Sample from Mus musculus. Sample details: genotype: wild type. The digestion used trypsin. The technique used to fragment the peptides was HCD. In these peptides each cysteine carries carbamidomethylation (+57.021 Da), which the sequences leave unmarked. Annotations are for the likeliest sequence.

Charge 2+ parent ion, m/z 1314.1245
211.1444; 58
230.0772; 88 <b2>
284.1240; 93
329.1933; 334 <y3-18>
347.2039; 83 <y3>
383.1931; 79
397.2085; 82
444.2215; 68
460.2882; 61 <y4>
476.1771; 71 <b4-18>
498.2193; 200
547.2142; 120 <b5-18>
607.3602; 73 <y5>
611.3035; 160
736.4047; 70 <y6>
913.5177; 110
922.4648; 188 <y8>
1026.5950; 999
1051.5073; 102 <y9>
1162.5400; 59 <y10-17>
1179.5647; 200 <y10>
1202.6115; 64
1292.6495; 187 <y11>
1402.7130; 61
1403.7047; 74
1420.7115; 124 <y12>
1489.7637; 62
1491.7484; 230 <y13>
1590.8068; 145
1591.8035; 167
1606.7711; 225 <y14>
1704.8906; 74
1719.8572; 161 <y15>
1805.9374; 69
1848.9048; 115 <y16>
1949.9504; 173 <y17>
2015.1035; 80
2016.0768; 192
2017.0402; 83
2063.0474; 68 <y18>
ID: DNYTALTELDAQIQEGEEFLTAR, firm
Modifications: none | Matched intensity: 48% | Cleavages seen: 16 of 22 | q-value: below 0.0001 | Protein's organism: Mus musculus | Measured neutral mass: 2626.234 Da | Residues the ladder does not order: D1-N2, Y3-A5, G16-E17, T21-R23